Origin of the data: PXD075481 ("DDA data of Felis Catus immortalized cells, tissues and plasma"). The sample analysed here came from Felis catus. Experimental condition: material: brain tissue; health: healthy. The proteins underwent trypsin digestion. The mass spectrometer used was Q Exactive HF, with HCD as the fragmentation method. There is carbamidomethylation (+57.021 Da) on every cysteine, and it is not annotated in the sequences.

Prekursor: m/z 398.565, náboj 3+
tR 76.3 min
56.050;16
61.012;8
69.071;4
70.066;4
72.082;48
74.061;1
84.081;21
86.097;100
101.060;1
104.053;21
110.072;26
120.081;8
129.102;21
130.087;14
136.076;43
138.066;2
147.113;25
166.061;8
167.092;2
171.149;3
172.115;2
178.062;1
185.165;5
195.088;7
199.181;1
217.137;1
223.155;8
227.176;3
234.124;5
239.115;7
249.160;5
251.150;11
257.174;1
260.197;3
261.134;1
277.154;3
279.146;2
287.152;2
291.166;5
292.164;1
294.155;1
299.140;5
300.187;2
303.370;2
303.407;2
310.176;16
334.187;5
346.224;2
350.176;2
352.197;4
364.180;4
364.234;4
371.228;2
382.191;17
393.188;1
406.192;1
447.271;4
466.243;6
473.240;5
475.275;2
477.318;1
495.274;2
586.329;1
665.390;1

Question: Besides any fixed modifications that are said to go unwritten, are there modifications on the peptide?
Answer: No, nothing to report.

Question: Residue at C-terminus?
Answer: Lysine, symbol K.

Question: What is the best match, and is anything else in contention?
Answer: MIHILLYYK
Match confidence: 0.99

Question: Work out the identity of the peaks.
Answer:
- 147.113: y1
- 74.061: y1++
- 310.176: y2
- 473.240: y3
- 586.329: y4
- 475.275: y7++
- 382.191: b3
- 495.274: b4
- 129.102: y1-H2O
- 130.087: y1-NH3
- 292.164: y2-H2O
- 364.180: b3-H2O
- 217.137: a2
- 199.181: internal IL-CO
- 223.155: internal IH-CO
- 227.176: internal IL
- 249.160: internal LY-CO
- 251.150: internal IH
- 277.154: internal LY
- 364.234: internal IHI
- 477.318: internal IHIL
- 84.081: immonium K-NH3
- 86.097: immonium L/I
- 104.053: immonium M
- 110.072: immonium H
- 136.076: immonium Y